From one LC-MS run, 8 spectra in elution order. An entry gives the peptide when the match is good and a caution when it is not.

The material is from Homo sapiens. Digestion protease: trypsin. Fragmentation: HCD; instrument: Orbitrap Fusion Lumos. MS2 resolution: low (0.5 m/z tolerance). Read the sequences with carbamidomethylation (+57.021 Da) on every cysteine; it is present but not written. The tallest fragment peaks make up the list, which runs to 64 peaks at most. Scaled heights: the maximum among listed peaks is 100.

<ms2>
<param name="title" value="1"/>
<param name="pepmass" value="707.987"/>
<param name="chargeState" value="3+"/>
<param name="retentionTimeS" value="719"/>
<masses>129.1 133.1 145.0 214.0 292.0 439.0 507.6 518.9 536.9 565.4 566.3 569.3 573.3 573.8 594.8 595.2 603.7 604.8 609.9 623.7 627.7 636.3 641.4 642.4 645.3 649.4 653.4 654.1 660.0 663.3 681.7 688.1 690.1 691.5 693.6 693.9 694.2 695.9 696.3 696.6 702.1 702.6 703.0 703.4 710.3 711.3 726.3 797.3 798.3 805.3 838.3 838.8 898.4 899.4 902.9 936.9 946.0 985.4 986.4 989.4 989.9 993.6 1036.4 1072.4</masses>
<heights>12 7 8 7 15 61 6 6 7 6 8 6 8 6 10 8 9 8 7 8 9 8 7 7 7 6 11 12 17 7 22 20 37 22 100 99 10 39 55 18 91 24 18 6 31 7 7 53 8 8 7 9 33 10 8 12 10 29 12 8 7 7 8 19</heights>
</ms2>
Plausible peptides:
1. [Carbamyl]-TSSKDDKGSTSSTSGSSGSSTK [80%]
Measured neutral mass: 2120.939 Da
Marked peaks: 129.1 (y1-H2O), 145.0 (b1), 214.0 (b2-H2O), 536.9 (y12++), 566.3 (y6), 569.3 (b11++), 603.7 (b12-H2O++), 636.3 (y7-NH3), 653.4 (y7), 663.3 (b13++), 702.1 (precursor-H2O+++), 710.3 (y8), 711.3 (y8 isotope), 726.3 (b15-H2O++), 797.3 (y9), 798.3 (y9 isotope), 805.3 (b7), 838.8 (y18++), 898.4 (y10), 899.4 (y10 isotope), 902.9 (y19++), 936.9 (y20-H2O++), 946.0 (y20++), 985.4 (y11), 986.4 (y11 isotope), 989.4 (y21++), 1072.4 (y12)

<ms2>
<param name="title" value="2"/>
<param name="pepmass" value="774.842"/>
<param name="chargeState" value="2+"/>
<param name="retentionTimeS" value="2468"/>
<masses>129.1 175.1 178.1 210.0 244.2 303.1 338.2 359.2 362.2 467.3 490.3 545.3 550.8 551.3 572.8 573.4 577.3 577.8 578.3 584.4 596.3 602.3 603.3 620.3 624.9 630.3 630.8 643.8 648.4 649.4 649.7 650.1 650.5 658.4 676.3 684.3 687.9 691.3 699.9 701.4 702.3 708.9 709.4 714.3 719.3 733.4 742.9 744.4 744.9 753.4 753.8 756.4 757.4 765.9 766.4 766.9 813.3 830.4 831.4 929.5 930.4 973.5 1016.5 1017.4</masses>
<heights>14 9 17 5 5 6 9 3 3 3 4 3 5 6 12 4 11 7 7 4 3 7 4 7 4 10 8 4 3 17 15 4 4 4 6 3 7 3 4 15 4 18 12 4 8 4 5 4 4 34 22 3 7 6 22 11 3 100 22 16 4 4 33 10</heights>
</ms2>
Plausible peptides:
1. [Carbamyl]-MDDKSVPHEEYR [85%]
Protein: Myelin expression factor 2 (MYEF2, Q9P2K5) | Measured neutral mass: 1547.669 Da | Order not fixed by the main ion series: M1-D2, Y11-R12
Marked peaks: 175.1 (b1 or y1), 338.2 (y2), 467.3 (y3), 572.8 (y9++), 596.3 (y4), 602.3 (b5-H2O), 620.3 (b5), 630.3 (y10++), 691.3 (a6), 701.4 (b6-H2O), 719.3 (b6), 733.4 (y5), 765.9 (precursor-H2O++), 813.3 (y6-NH3), 830.4 (y6), 831.4 (y6 isotope), 929.5 (y7), 930.4 (y7 isotope), 1016.5 (y8), 1017.4 (y8 isotope)

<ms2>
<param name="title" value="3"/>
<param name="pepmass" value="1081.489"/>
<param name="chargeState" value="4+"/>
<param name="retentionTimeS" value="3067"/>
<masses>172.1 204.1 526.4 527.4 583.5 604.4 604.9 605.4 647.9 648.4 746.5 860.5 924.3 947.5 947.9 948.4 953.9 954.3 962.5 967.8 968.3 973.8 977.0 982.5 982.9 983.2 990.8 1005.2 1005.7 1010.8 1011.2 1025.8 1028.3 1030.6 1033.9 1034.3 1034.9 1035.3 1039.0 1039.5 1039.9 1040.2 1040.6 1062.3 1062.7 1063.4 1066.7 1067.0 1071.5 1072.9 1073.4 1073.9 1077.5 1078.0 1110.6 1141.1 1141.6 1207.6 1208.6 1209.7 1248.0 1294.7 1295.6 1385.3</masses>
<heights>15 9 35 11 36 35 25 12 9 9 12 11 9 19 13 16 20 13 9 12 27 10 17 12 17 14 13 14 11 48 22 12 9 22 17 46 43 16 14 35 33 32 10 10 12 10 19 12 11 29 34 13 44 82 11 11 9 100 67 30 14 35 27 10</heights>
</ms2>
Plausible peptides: none found
Measured neutral mass: 4321.927 Da

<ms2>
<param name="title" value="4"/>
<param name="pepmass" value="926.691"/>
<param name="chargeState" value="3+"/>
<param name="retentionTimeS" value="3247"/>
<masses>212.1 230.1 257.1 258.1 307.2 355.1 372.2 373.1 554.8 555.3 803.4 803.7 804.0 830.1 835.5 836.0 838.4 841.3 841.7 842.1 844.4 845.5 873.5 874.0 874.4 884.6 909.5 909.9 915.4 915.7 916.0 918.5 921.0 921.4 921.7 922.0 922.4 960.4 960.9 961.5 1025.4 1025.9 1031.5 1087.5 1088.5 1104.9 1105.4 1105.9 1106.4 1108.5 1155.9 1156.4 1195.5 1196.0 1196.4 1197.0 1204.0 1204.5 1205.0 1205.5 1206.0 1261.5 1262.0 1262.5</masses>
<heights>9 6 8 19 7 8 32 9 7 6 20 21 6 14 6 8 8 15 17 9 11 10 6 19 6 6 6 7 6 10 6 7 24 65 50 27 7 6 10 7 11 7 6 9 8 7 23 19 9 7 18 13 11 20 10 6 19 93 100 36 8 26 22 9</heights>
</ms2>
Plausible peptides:
1. CPNPTCENM[Oxidation]NFSW[Oxidation]RNECNQCK [70%]
Measured neutral mass: 2777.051 Da
Marked peaks: 230.1 (a2), 258.1 (b2), 307.2 (y2), 355.1 (b3-NH3 or y5++), 372.2 (b3), 373.1 (b3 isotope), 554.8 (y8++), 803.4 (y18+++), 830.1 (y12++), 836.0 (b13++), 838.4 (y6), 841.3 (b7-H2O or y19+++), 873.5 (y20+++), 921.0 (precursor-H2O+++), 960.4 (y14++), 1105.4 (y16++), 1108.5 (y8), 1155.9 (y17++), 1204.0 (y18++), 1261.5 (y19++)

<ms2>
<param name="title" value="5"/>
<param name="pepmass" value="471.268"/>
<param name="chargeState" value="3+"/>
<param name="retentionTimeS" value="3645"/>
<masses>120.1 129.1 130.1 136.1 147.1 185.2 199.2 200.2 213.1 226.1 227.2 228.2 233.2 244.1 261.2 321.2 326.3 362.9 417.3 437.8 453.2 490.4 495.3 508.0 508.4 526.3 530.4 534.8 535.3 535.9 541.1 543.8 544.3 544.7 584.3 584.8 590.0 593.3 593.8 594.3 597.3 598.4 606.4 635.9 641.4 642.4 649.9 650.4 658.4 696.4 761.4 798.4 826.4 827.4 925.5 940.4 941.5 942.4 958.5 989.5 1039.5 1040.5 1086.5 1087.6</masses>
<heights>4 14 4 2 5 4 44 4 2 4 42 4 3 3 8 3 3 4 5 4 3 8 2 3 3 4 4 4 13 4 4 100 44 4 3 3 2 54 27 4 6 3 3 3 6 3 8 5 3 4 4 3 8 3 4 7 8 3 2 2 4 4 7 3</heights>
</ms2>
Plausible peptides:
1. LLVPDRIN[Deamidated]GTANK [95%]
Protein: Isoform 3 of CUGBP Elav-like family member 2 (CELF2, O95319-3) | Measured neutral mass: 1410.782 Da | Order not fixed by the main ion series: R6-A11
Marked peaks: 129.1 (y1-H2O), 147.1 (y1), 199.2 (a2), 227.2 (b2), 244.1 (y2-NH3), 261.2 (y2), 326.3 (b3), 437.8 (y8++), 495.3 (y9++), 543.8 (y10++), 593.3 (y11++), 649.9 (y12++), 989.5 (y9), 1086.5 (y10), 1087.6 (y10 isotope)

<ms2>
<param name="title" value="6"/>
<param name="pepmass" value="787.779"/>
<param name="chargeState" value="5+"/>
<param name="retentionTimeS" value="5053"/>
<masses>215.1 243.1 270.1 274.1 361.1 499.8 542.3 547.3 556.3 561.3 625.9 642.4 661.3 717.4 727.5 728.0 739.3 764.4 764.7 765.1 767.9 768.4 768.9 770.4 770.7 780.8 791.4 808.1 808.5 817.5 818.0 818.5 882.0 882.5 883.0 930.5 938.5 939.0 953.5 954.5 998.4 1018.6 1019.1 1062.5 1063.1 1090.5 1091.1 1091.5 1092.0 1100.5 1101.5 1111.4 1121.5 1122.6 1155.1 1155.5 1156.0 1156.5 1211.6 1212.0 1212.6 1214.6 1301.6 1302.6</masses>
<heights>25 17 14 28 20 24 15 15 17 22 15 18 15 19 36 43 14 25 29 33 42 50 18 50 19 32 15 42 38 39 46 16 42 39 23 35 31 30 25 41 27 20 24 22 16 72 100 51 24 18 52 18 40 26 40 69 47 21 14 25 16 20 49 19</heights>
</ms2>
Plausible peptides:
1. EDAVHAM[Oxidation]NNLNGTELEGSCLEVTLAKPVDKEQYSR via the M+1 peak [80%]
2. EDAVHAM[Oxidation]NNLN[Deamidated]GTELEGSCLEVTLAKPVDKEQYSR [5%]
Protein: RNA-binding protein 47 (RBM47, A0AV96) | Measured neutral mass: 3933.859 Da (M+1 peak)
Marked peaks for the leading candidate: 499.8 (b9++), 556.3 (b10++), 561.3 (y9++), 717.4 (y12++), 727.5 (y19+++), 767.9 (y13++), 770.4 (b7), 808.5 (y21+++), 817.5 (y14++), 882.0 (y15++), 938.5 (y16++ or b26+++), 998.4 (b9), 1018.6 (y17++), 1062.5 (y18++), 1090.5 (y19++), 1111.4 (b10), 1121.5 (y9), 1122.6 (y9 isotope), 1155.5 (y20++), 1212.0 (y21++)

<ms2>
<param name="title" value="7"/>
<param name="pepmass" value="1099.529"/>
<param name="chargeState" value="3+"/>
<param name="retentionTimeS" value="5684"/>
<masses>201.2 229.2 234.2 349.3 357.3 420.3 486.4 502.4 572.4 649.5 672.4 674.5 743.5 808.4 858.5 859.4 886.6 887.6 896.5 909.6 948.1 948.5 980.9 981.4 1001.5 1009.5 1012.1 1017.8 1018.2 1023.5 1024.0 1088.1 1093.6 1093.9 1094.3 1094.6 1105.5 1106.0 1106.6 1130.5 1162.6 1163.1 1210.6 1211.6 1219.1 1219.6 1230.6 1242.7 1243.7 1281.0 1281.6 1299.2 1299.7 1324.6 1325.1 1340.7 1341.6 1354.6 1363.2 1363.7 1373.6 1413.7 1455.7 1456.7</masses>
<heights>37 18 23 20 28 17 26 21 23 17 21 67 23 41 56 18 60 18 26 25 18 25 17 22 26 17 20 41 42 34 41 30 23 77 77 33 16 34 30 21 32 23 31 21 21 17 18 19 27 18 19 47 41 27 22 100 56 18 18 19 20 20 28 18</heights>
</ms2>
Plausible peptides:
1. DIQNTQCLLN[Deamidated]VEHLSAGCPHVTLQFADSK [80%]
Measured neutral mass: 3295.565 Da
Marked peaks: 201.2 (a2), 229.2 (b2), 234.2 (y2), 349.3 (y3), 357.3 (b3), 420.3 (y4), 572.4 (b5), 808.4 (y7), 909.6 (y8), 948.1 (b17++), 980.9 (y26+++), 1023.5 (y27+++), 1093.9 (precursor-H2O+++), 1106.0 (y20++), 1162.6 (y21++), 1219.1 (y22++), 1242.7 (y11), 1299.2 (y23++), 1363.2 (y24++), 1413.7 (y25++)

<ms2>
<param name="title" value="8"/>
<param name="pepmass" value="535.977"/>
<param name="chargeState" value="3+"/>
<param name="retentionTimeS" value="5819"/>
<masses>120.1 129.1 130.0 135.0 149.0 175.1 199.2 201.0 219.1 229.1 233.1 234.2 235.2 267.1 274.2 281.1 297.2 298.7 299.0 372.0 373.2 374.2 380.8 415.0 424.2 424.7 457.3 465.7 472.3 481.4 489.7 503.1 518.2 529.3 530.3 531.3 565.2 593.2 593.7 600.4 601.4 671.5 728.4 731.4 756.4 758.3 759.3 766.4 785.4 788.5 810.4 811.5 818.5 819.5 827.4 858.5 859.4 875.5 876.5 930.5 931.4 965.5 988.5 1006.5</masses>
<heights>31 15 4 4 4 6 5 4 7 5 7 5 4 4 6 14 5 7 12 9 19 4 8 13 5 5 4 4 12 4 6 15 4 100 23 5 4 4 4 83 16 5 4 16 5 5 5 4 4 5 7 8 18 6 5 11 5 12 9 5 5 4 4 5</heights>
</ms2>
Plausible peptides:
1. KLK[Carbamyl]EVFSMAGVVVR [75%]
2. K[Carbamyl]LKEVFSMAGVVVR [10%]
Positional isomers that this scan does not fully resolve.
Protein: Heterogeneous nuclear ribonucleoprotein M (HNRNPM, P52272) | Measured neutral mass: 1604.909 Da
Marked peaks for the leading candidate: 120.1 (imm(F)), 175.1 (y1), 274.2 (y2), 373.2 (y3), 374.2 (y3 isotope), 472.3 (y4), 529.3 (y5), 530.3 (y5 isotope), 600.4 (y6), 601.4 (y6 isotope), 731.4 (y7), 788.5 (b6), 818.5 (y8), 819.5 (y8 isotope), 858.5 (b7-NH3), 859.4 (b7-NH3 isotope), 875.5 (b7), 965.5 (y9), 988.5 (b8-H2O), 1006.5 (b8)